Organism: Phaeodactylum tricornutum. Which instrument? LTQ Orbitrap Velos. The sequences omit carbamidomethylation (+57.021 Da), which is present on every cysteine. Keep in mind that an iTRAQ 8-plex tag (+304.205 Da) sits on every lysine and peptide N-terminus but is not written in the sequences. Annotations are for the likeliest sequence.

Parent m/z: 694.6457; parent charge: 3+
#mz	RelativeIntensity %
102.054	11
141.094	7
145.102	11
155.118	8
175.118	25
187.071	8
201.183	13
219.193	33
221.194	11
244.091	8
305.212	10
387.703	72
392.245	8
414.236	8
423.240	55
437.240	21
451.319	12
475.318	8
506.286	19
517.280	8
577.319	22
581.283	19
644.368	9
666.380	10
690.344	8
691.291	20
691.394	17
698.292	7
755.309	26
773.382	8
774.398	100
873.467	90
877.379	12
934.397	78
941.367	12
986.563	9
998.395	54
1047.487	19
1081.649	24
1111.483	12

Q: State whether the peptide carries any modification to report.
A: Reportable modification: yes; phosphorylation on T5 and oxidation on M15.

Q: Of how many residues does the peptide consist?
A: 17 amino acid residues.

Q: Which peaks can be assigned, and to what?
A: y1 +R 175.118; y6 698.292; y7 +G 755.309; y9 +GE 941.367; y10 +G 998.395; y11 +I 1111.483; b1 +S 392.245; b2 +N 506.286; b3 +A 577.319; y9-CH4SO 877.379; y10-CH4SO 934.397; y11-CH4SO 1047.487; b5-H3PO4 774.398; b6-H3PO4 873.467; b7-H3PO4 986.563; internal-GE 187.071; internal-GGE 244.091; immonium E 102.054; cleaved tag 305.212

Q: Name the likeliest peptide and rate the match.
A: SNANT(ph)VIGGEGGGFM(ox)DR (99%)

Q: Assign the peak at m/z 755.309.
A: The annotation at m/z 755.309 is y7, which stands for the last 7 residues (GGGFMDR), charge 1+.